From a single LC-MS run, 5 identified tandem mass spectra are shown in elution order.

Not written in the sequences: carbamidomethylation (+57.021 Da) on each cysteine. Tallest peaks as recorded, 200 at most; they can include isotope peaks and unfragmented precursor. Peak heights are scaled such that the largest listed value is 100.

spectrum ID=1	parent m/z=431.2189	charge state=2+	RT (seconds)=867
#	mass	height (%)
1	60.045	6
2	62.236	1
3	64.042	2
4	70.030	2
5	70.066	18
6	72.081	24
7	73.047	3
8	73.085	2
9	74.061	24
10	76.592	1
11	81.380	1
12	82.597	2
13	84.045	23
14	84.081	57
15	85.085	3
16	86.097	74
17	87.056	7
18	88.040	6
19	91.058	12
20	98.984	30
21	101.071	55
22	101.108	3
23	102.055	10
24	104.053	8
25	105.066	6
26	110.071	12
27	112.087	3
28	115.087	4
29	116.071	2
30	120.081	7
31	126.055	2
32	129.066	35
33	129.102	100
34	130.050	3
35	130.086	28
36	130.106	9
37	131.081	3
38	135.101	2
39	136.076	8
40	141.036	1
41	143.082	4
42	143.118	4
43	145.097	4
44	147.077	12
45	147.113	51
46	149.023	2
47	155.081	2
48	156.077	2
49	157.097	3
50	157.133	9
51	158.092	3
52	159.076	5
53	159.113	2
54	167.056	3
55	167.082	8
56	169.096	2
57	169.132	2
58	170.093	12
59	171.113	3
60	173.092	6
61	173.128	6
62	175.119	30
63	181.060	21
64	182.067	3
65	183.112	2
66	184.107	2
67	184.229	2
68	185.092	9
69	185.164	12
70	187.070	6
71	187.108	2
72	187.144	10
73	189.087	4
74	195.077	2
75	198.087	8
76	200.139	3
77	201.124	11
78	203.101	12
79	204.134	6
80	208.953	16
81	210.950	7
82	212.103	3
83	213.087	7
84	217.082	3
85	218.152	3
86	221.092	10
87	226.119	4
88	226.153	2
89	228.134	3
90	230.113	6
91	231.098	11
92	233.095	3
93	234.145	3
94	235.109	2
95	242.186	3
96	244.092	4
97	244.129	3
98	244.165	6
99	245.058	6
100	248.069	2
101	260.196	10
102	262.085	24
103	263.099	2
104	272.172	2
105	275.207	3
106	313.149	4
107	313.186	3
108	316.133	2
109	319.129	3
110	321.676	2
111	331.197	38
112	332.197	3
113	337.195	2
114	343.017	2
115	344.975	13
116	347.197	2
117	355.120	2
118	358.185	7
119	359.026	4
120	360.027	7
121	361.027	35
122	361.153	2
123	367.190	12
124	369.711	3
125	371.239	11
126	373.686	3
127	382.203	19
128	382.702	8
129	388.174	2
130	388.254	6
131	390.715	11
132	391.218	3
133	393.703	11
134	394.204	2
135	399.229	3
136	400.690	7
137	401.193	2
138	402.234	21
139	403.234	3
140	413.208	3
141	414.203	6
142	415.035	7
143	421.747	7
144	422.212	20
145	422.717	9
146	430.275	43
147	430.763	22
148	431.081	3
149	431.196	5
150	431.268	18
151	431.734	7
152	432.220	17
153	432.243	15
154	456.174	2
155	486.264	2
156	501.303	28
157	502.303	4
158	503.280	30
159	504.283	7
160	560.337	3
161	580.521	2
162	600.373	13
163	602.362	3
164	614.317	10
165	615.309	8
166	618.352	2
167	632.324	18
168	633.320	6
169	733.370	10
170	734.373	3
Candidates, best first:
1. GATEDQLK	0.99
Intensity explained: 40%
Matched peaks:
74.061 → imm(T)
84.045 → imm(E-H2O)
84.081 → imm(K-NH3)
85.085 → imm(K-NH3) isotope
86.097 → imm(L/I)
88.040 → imm(D)
101.071 → a2
101.108 → imm(K)
102.055 → imm(E)
129.066 → b2
129.102 → y1-H2O
130.086 → y1-NH3
130.106 → y1-H2O isotope
147.113 → y1
212.103 → b3-H2O
230.113 → b3
242.186 → y2-H2O
260.196 → y2
358.185 → y6-H2O(2+)
367.190 → y6(2+)
388.254 → y3
393.703 → y7-H2O(2+)
394.204 → y7-H2O(2+) isotope
422.212 → precursor-H2O(2+)
422.717 → precursor-H2O(2+) isotope
456.174 → b5-H2O
503.280 → y4
504.283 → y4 isotope
614.317 → y5-H2O
632.324 → y5
733.370 → y6
734.373 → y6 isotope

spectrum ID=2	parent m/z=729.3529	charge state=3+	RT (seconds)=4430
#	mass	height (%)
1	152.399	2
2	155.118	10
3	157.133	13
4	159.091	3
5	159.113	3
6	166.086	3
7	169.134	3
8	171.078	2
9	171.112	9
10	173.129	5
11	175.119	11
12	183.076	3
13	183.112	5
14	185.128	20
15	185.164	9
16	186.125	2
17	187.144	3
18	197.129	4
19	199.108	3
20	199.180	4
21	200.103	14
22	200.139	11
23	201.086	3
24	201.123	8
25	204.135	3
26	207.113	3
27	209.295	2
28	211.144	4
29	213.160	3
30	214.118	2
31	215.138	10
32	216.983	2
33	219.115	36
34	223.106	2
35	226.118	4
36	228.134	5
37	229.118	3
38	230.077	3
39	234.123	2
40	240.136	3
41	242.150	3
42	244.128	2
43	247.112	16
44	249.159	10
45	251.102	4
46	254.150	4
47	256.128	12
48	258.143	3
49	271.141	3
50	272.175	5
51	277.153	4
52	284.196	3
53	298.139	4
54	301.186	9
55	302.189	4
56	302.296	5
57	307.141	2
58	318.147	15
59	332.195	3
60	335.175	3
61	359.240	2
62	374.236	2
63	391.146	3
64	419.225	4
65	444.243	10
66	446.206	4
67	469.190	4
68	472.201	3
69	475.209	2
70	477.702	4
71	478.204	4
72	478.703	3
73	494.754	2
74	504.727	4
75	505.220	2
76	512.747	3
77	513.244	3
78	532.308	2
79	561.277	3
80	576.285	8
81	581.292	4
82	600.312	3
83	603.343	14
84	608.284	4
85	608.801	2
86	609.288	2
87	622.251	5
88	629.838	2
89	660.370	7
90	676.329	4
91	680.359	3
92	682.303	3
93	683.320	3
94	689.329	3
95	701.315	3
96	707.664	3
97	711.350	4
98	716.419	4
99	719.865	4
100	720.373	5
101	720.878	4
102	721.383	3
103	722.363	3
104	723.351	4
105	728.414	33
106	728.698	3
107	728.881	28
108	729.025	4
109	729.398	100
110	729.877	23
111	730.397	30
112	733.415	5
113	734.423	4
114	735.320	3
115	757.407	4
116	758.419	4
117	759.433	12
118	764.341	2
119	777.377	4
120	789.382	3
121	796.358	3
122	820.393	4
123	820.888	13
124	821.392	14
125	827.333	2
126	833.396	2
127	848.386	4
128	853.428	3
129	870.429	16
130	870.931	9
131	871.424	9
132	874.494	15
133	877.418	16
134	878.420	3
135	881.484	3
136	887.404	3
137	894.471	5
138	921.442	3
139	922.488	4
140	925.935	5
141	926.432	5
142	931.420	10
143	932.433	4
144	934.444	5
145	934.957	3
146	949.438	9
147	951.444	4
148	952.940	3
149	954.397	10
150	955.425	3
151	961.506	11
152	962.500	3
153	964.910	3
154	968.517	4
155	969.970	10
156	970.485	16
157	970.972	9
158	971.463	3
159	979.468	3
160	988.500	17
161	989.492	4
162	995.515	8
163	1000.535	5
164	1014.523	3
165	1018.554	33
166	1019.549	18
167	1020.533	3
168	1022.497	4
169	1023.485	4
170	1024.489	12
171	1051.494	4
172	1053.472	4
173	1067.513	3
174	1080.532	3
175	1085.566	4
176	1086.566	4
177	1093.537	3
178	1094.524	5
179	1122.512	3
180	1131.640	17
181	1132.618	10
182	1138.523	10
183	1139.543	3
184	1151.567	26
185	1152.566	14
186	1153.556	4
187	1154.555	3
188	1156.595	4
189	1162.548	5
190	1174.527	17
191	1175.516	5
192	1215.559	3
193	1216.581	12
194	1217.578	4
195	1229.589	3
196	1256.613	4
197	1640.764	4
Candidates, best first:
1. M(ox)VAQVSSDTVYNDVDELRK isolated at M+1	0.99
Intensity explained: 22%
Matched peaks:
183.112 → b2-CH4SO
200.139 → y3-NH3(2+)
219.115 → a2
247.112 → b2
254.150 → b3-CH4SO
318.147 → b3
391.146 → internal SSDT
446.206 → b4
494.754 → y8(2+)
576.285 → y9(2+)
660.370 → y5
701.315 → b7-H2O
723.351 → precursor-NH3(3+)
759.433 → y6
777.377 → y13(2+)
820.888 → y14(2+)
821.392 → y14(2+) isotope
870.429 → y15(2+)
870.931 → y15(2+) isotope
925.935 → y16-NH3(2+)
926.432 → y16-NH3(2+) isotope
934.444 → y16(2+)
969.970 → y17(2+)
970.485 → y8-H2O
988.500 → y8
1151.567 → y9
1152.566 → y9 isotope
1640.764 → y14

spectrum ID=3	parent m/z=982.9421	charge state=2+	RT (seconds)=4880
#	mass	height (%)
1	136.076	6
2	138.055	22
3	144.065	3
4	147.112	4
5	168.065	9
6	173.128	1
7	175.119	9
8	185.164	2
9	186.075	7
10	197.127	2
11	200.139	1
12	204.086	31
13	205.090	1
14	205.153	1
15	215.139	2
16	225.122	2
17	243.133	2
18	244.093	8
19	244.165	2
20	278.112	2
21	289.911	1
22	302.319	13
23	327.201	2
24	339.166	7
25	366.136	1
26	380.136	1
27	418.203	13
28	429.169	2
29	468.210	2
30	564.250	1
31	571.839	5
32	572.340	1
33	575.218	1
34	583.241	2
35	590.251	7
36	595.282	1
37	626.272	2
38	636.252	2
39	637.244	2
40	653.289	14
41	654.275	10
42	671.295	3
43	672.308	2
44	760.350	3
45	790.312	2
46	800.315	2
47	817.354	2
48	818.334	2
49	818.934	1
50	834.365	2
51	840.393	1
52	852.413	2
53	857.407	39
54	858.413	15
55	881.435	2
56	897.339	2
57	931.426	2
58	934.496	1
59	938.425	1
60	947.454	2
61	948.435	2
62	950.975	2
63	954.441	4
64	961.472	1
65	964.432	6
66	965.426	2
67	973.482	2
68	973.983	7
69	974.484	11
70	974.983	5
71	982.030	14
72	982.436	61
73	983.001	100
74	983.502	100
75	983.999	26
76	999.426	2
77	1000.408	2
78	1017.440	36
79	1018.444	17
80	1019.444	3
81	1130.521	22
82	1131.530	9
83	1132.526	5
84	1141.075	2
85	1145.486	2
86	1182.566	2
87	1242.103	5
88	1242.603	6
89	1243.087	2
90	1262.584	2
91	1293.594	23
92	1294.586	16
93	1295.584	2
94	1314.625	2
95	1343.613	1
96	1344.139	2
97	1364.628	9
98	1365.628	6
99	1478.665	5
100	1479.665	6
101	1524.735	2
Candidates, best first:
1. ELNENAYICPGLGDAGDR isolated at M+1	0.99
Intensity explained: 45%
Matched peaks:
136.076 → imm(Y)
175.119 → y1
215.139 → a2
225.122 → b2-H2O
243.133 → b2
244.093 → internal NE
339.166 → b3-H2O
418.203 → y4
429.169 → internal NENA
468.210 → b4-H2O
583.241 → b5-NH3
590.251 → y6
653.289 → b6-H2O
654.275 → b6-NH3
671.295 → b6
760.350 → y8
834.365 → b7
857.407 → y9
858.413 → y9 isotope
947.454 → b8
982.436 → precursor(2+)
999.426 → y10-H2O
1000.408 → y10-NH3
1017.440 → y10
1018.444 → y10 isotope
1019.444 → y10 2nd isotope
1130.521 → y11
1131.530 → y11 isotope
1132.526 → y11 2nd isotope
1293.594 → y12
1294.586 → y12 isotope
1295.584 → y12 2nd isotope
1364.628 → y13
1365.628 → y13 isotope
1478.665 → y14
1479.665 → y14 isotope

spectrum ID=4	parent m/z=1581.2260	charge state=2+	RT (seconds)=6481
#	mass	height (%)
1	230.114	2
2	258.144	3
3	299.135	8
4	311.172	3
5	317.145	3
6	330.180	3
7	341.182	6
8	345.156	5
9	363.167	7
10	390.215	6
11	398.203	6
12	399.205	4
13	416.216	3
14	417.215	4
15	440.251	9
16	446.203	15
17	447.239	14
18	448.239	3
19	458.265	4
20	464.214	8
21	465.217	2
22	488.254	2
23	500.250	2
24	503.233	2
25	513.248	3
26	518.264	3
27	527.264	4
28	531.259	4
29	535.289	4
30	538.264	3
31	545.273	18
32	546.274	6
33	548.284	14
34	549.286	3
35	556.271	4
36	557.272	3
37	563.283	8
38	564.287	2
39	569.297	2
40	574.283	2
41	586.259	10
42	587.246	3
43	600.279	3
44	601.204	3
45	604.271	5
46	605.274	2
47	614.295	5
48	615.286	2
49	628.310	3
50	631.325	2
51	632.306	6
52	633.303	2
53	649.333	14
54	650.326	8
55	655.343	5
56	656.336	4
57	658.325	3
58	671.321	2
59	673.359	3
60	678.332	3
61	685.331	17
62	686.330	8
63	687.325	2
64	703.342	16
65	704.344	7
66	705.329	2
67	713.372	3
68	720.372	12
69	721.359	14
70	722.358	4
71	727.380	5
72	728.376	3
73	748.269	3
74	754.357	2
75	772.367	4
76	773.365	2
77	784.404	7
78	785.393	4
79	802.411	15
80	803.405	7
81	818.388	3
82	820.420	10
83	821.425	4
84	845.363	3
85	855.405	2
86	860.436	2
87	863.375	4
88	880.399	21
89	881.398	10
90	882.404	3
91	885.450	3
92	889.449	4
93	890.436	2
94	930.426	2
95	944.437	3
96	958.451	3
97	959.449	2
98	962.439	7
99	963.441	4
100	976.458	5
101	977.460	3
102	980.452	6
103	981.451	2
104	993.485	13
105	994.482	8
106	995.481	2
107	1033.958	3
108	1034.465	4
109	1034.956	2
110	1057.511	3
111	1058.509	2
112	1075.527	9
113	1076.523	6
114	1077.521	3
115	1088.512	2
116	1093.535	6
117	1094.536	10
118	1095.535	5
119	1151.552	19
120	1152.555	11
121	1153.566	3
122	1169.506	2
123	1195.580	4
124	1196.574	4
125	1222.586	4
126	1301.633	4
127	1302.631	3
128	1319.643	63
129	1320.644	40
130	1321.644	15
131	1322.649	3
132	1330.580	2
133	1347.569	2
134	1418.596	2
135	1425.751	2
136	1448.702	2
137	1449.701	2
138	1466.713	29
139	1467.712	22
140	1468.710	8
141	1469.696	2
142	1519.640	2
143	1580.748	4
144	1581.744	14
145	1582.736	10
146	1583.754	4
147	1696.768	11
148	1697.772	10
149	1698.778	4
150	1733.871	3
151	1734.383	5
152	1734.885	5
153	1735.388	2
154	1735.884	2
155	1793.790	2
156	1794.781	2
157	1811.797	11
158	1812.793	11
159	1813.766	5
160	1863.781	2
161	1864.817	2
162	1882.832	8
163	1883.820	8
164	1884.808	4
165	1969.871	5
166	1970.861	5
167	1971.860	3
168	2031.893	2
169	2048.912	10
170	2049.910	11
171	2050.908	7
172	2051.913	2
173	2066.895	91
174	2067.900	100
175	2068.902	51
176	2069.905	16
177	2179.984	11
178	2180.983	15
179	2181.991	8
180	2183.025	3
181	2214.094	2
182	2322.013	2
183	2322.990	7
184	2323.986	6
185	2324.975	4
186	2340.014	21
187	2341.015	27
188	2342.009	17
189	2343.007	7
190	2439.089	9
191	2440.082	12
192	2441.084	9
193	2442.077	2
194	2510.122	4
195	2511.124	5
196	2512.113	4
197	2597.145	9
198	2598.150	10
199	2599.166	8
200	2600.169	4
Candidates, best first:
1. FSQTVSAVCLPSADDDFPAGTLCATTGWGK isolated at M+2	0.99
Intensity explained: 79%
Matched peaks:
230.114 → internal QT
258.144 → internal VSA
299.135 → internal SQT-H2O
317.145 → internal SQT
345.156 → b3-H2O
363.167 → b3
390.215 → y3
416.216 → internal SQTV
440.251 → internal PAGTL
446.203 → b4-H2O
447.239 → y4
448.239 → y4 isotope
464.214 → b4
465.217 → b4 isotope
531.259 → y5-NH3
535.289 → a5
545.273 → b5-H2O
546.274 → b5-H2O isotope
548.284 → y5
549.286 → y5 isotope
563.283 → b5
564.287 → b5 isotope
600.279 → internal PAGTLC
631.325 → y6-H2O
632.306 → b6-H2O
649.333 → y6
650.326 → b6
703.342 → b7-H2O
704.344 → b7-H2O isotope
720.372 → y7
721.359 → b7
722.358 → b7 isotope
802.411 → b8-H2O
820.420 → b8
821.425 → b8 isotope
863.375 → y8-NH3
880.399 → y8
881.398 → y8 isotope
882.404 → y8 2nd isotope
962.439 → b9-H2O
963.441 → b9-H2O isotope
976.458 → y9-NH3
977.460 → y9-NH3 isotope
980.452 → b9
981.451 → b9 isotope
993.485 → y9
994.482 → y9 isotope
995.481 → y9 2nd isotope
1033.958 → y20(2+)
1034.465 → y20(2+) isotope
1075.527 → b10-H2O
1076.523 → b10-H2O isotope
1077.521 → b10-H2O 2nd isotope
1093.535 → b10
1094.536 → y10
1095.535 → y10 isotope
1151.552 → y11
1152.555 → y11 isotope
1153.566 → y11 2nd isotope
1222.586 → y12
1301.633 → y13-H2O
1302.631 → y13-H2O isotope
1319.643 → y13
1320.644 → y13 isotope
1321.644 → y13 2nd isotope
1322.649 → y13 3rd isotope
1448.702 → y14-H2O
1449.701 → y14-H2O isotope
1466.713 → y14
1467.712 → y14 isotope
1468.710 → y14 2nd isotope
1696.768 → y16
1697.772 → y16 isotope
1698.778 → y16 2nd isotope
1793.790 → y17-H2O
1794.781 → y17-H2O isotope
1811.797 → y17
1812.793 → y17 isotope
1864.817 → y18-H2O
1882.832 → y18
1883.820 → y18 isotope
1884.808 → y18 2nd isotope
1969.871 → y19
1970.861 → y19 isotope
1971.860 → y19 2nd isotope
2048.912 → b20-NH3
2049.910 → b20-NH3 isotope
2050.908 → b20-NH3 2nd isotope
2051.913 → b20-NH3 3rd isotope
2066.895 → y20
2067.900 → y20 isotope
2068.902 → y20 2nd isotope
2069.905 → y20 3rd isotope
2179.984 → y21
2180.983 → y21 isotope
2181.991 → y21 2nd isotope
2322.013 → y22-H2O
2322.990 → y22-NH3
2323.986 → y22-NH3 isotope
2324.975 → y22-NH3 2nd isotope
2340.014 → y22
2341.015 → y22 isotope
2342.009 → y22 2nd isotope
2343.007 → y22 3rd isotope
2439.089 → y23
2440.082 → y23 isotope
2441.084 → y23 2nd isotope
2442.077 → y23 3rd isotope
2510.122 → y24
2511.124 → y24 isotope
2512.113 → y24 2nd isotope
2597.145 → y25
2598.150 → y25 isotope
2599.166 → y25 2nd isotope
2600.169 → y25 3rd isotope

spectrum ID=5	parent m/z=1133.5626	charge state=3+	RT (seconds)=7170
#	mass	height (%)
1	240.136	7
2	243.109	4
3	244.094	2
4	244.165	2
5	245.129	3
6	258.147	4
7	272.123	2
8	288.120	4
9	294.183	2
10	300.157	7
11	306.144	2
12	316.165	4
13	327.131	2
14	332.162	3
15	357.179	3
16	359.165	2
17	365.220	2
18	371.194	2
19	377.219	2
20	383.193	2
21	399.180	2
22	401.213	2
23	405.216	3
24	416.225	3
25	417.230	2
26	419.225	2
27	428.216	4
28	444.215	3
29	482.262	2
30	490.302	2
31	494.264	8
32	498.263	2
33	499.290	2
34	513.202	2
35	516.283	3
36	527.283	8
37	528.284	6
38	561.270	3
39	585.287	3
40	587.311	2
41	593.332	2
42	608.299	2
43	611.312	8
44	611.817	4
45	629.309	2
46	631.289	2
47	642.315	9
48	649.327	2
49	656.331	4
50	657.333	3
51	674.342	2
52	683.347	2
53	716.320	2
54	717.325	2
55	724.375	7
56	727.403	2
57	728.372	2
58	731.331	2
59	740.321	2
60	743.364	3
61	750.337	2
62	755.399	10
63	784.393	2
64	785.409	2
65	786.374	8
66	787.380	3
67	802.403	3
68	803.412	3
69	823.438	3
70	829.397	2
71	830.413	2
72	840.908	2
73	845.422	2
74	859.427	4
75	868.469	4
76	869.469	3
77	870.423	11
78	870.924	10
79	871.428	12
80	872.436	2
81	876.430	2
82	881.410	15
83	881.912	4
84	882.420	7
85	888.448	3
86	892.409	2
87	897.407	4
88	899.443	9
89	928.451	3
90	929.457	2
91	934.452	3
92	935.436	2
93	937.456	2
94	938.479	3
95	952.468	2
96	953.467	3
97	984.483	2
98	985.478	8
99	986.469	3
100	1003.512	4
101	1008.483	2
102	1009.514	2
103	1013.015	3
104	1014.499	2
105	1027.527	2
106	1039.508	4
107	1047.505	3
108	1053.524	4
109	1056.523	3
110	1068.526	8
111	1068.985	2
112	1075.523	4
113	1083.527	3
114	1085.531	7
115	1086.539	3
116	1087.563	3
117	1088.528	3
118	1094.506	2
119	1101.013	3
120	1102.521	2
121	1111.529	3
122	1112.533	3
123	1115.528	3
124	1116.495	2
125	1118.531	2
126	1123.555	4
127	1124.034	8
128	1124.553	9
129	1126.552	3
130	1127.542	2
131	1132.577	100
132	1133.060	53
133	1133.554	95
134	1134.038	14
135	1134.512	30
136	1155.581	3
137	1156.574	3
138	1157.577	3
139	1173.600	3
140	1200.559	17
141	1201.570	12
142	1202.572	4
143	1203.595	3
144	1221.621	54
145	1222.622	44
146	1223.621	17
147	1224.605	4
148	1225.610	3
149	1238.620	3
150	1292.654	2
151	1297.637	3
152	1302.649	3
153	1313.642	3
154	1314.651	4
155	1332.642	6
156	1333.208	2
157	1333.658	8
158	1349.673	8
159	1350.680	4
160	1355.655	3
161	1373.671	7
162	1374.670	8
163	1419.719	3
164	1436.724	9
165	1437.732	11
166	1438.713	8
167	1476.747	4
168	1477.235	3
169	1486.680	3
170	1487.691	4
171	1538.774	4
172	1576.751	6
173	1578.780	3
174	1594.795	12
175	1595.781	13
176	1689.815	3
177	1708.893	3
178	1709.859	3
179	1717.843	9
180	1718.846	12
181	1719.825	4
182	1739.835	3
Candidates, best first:
1. AVEAGVDIIDTAMSPFALGTSQPATEVMVEAFK isolated at M+3	0.98
Intensity explained: 31%
Matched peaks:
272.123 → internal GVD
288.120 → internal DTA
294.183 → y2
300.157 → b3
316.165 → internal PFA
332.162 → internal SPF
357.179 → internal VEAG
365.220 → y3
371.194 → b4
428.216 → b5
494.264 → y4
499.290 → a6
527.283 → b6
528.284 → b6 isotope
593.332 → y5
611.312 → y11(2+)
611.817 → y11(2+) isotope
642.315 → b7
724.375 → y6
727.403 → a8
755.399 → b8
823.438 → y7
845.422 → y16-H2O(2+)
868.469 → b9
869.469 → b9 isotope
934.452 → y8-H2O
952.468 → y8
953.467 → y8 isotope
1003.512 → y19-NH3(2+)
1053.524 → y9
1112.533 → y21-NH3(2+)
1124.553 → y10
1126.552 → precursor-H2O(3+)
1155.581 → b12
1156.574 → b12 isotope
1157.577 → b12 2nd isotope
1203.595 → y11-H2O
1221.621 → y11
1222.622 → y11 isotope
1223.621 → y11 2nd isotope
1332.642 → y12-NH3
1349.673 → y12
1350.680 → y12 isotope
1355.655 → b14-H2O
1373.671 → b14
1374.670 → b14 isotope
1436.724 → y13
1437.732 → y13 isotope
1576.751 → y15-H2O
1594.795 → y15

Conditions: The enzyme used for digestion was trypsin.